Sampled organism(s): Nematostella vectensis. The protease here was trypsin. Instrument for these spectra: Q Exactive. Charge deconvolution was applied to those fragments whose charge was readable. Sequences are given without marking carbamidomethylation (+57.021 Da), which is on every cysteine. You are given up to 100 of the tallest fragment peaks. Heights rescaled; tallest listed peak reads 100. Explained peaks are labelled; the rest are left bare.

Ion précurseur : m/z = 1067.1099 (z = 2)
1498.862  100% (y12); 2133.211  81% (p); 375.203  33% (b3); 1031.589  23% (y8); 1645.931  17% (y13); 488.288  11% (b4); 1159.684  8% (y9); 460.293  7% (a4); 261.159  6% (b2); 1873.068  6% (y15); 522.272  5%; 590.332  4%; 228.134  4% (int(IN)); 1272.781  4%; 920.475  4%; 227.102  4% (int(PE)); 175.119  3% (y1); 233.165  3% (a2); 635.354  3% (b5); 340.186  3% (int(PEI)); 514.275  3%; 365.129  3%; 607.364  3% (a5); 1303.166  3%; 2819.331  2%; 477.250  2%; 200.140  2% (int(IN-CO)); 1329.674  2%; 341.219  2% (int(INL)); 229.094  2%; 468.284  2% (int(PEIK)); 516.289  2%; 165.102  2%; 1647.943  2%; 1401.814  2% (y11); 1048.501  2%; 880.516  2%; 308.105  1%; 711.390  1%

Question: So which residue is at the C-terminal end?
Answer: Arginine, i.e. R.

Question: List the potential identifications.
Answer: FINLFPEIKPYIQEILR (0.99)

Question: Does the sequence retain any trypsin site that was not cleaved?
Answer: Count: 0.

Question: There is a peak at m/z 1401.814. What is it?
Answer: For m/z 1401.814, the assignment is y11: the last 11 residues (EIKPYIQEILR), charge 1+.

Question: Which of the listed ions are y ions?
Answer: y1, y8, y9, y11, y12, y13 and y15.

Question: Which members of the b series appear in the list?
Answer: b2, b3, b4 and b5.